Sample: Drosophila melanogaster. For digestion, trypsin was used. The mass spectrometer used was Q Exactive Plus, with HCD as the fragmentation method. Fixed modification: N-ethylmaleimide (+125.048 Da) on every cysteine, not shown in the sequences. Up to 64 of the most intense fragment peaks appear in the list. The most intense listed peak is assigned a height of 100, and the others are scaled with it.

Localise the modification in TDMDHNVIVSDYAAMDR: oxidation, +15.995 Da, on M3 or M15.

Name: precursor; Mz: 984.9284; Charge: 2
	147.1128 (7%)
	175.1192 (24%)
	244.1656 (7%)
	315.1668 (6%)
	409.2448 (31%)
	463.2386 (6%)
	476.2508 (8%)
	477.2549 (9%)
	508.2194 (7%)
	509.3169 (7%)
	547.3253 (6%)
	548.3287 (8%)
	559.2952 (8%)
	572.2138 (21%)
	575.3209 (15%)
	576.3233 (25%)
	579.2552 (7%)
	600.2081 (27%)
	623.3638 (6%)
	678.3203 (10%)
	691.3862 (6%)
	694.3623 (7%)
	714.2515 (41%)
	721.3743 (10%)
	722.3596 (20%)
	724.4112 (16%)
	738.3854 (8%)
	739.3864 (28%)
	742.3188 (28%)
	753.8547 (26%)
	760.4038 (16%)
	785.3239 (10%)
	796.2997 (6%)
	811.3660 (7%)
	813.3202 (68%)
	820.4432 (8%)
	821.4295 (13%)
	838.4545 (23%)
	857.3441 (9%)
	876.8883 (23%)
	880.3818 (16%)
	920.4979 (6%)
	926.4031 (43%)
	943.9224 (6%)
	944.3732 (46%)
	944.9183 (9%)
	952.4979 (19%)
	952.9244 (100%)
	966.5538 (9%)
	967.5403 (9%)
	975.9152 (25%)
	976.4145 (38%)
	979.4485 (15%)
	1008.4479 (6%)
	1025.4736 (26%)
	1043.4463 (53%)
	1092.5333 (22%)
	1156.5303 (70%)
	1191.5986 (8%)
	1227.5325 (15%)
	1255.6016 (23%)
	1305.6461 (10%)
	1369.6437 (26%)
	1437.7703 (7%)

The modification lies on M15, hence TDMDHNVIVSDYAAM[+15.9949]DR. Putting the modification on M15 matches b7 at 813.3202, y9 at 1043.4463 and y10 at 1156.5303; putting it on M3 does not.

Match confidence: 0.99
Fragment matches:
952.92  prec-CH4SO^2
1156.53  y10
813.32  b7
1043.45  y9
944.37  y8
926.40  b8
714.25  b6
976.41  prec-NH3^2
742.32  y6
600.21  b5
1369.64  y12
1025.47  b9
753.85  y13^2
975.92  prec-H2O^2
175.12  y1
876.89  y15^2
1255.60  y11
1092.53  y10-CH4SO
572.21  a5
880.38  y8-CH4SO
979.45  y9-CH4SO
1227.53  b11
1305.65  y12-CH4SO
785.32  a7
678.32  y6-CH4SO
857.34  y7
1191.60  y11-CH4SO
579.26  y5
811.37  y14^2
508.22  y4
1008.45  b9-NH3
796.30  b7-NH3